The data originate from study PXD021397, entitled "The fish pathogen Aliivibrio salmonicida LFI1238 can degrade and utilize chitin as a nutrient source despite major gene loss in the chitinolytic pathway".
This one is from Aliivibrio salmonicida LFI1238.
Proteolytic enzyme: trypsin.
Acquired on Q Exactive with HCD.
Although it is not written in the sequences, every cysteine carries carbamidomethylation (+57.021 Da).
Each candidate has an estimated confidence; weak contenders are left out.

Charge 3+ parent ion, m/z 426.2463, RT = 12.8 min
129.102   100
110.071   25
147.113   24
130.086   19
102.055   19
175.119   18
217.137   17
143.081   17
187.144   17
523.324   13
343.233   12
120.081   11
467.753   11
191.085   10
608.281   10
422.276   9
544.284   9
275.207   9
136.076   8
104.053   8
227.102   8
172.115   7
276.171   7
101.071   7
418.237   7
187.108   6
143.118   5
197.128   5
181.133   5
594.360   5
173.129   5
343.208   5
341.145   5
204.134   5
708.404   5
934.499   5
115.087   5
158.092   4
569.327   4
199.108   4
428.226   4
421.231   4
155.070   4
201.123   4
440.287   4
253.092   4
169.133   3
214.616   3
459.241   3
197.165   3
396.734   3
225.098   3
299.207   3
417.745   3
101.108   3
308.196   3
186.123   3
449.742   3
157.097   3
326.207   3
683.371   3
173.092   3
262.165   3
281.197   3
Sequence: KTLPENATFKK, near certain
Modifications: none; Calculated mass: 1275.7187 Da; Precursor error: -1.3 ppm; Explained intensity: 48%; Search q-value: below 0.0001; Protein match: Thiol:disulfide interchange protein (dsbA, B6ENZ4); Location: 72-82; Species: Aliivibrio salmonicida; Order not fixed by the main ion series: K1-L3
Peak labels: {"a1": 101.108, "E immonium": 102.055, "F immonium": 120.081, "y1-H2O": 129.102, "y1-NH3": 130.086, "y1": 147.113, "y4++": 262.165, "y2": 275.207, "b3-NH3": 326.207, "int. PEN": 341.145, "b3": 343.233, "y3": 422.276, "b4": 440.287, "y8-NH3++": 459.241, "y8++": 467.753, "y4": 523.324, "b5": 569.327, "y5": 594.360, "b6": 683.371, "y6": 708.404, "y8": 934.499}